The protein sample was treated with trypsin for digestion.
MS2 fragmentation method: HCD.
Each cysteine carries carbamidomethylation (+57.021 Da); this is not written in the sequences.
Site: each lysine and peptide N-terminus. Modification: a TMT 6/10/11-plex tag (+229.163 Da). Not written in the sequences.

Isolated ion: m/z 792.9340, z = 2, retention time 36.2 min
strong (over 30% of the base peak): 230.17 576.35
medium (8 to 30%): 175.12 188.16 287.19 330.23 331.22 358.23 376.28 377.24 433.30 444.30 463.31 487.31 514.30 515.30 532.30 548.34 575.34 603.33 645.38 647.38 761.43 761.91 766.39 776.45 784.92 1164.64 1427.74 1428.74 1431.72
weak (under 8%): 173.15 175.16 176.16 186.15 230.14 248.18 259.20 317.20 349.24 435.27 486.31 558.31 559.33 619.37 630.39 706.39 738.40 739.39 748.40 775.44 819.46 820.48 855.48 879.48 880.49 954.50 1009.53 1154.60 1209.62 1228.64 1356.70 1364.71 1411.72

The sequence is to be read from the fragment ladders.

Precursor (2+) at m/z 792.9340: neutral mass 1583.853 Da.

The y ladder begins at 19.018 (water plus a proton) and is read from the C-terminus:
y1 376.28: +357.26 = K(+229.16)
y2 463.31: +87.03 = S
y4 706.39: +243.08 = a mass that would fit D + Q, or E + N
Subtract the last y ion from the whole peptide (MH+): 878.47 = an unresolved gap

Here is the b series, read from the N-terminus and starting from a proton (1.007):
b1 287.19: +286.18 = G with the terminal +229.16
b2 358.23: +71.04 = A
b4 532.30: +174.07 = possibly S + S
b5 603.33: +71.03 = A
b6 766.39: +163.06 = Y
b7 879.48: +113.09 = L/I

Partial sequence: GA[174.07]AYL[243.08]SK. Each L may be isoleucine.

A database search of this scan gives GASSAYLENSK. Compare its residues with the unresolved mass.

SS accounts for the 174.07 gap (calc. 174.064).
EN accounts for the 243.08 gap (calc. 243.086).
The whole peptide comes to 1583.856 Da, against 1583.853 measured.

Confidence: near certain, 99%
Assignments: 376.28 [y1], 463.31 [y2], 706.39 [y4], 287.19 [b1], 358.23 [b2], 532.30 [b4], 603.33 [b5], 766.39 [b6], 879.48 [b7], 1209.62 [y9-H2O], 259.20 [a1], 330.23 [a2], 738.40 [a6], 230.17 [whole tag]